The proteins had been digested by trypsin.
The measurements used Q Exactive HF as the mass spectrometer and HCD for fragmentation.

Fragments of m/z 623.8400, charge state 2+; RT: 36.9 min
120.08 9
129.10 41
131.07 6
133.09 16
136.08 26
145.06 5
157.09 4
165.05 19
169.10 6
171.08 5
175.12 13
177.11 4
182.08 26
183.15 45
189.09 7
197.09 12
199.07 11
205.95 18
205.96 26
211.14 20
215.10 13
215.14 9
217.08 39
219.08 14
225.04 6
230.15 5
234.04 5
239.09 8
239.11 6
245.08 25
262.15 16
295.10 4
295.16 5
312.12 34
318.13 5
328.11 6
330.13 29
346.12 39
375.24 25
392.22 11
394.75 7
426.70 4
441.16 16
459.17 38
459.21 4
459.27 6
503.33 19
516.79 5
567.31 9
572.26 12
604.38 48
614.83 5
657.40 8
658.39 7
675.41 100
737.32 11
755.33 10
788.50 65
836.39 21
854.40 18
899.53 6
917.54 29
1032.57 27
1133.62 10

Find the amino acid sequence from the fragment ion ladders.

The 2+ precursor ion, m/z 623.8400, has neutral mass 1245.665 Da.

y series, read from the C-terminus, starting from water plus a proton (19.018):
y1 175.12: +156.10 = R
y2 262.15: +87.03 = S
y3 375.24: +113.09 = L/I
y4 503.33: +128.09 = K
y5 604.38: +101.05 = T
y6 675.41: +71.03 = A
y7 788.50: +113.09 = L/I
y8 917.54: +129.04 = E
y9 1032.57: +115.03 = D
y10 1133.62: +101.05 = T
From the final y ion to the whole peptide (MH+): 113.05 = A with the terminal +42.01

b ladder as read from the N-terminus, with a proton (1.007) as the base:
b2 215.10: +214.09 = maybe D + V; order not shown
b3 330.13: +115.03 = D
b4 459.17: +129.04 = E
b5 572.26: +113.09 = L/I

Matched to [+42.0106]-ATDELATKLSR, 1245.656 Da calc. The ladders do not distinguish L from I.

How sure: 99%
Peak assignments:
m/z 675.41: y6
m/z 788.50: y7
m/z 604.38: y5
m/z 346.12: int. TDE
m/z 217.08: int. TD
m/z 459.17: b4
m/z 312.12: b3-18
m/z 917.54: y8
m/z 330.13: b3
m/z 1032.57: y9
m/z 245.08: int. DE
m/z 375.24: y3
m/z 503.33: y4
m/z 441.16: b4-18
m/z 262.15: y2
m/z 215.10: b2
m/z 175.12: y1
m/z 197.09: b2-18
m/z 572.26: b5
m/z 199.07: int. TD-18
m/z 1133.62: y10
m/z 567.31: y10^2+
m/z 657.40: y6-18
m/z 189.09: int. TD-28
m/z 394.75: y7^2+
m/z 658.39: y6-17
m/z 328.11: int. TDE-18
m/z 899.53: y8-18
m/z 459.27: y8^2+
m/z 516.79: y9^2+
m/z 614.83: parent-18^2+
m/z 230.15: int. TK
m/z 459.21: int. TDEL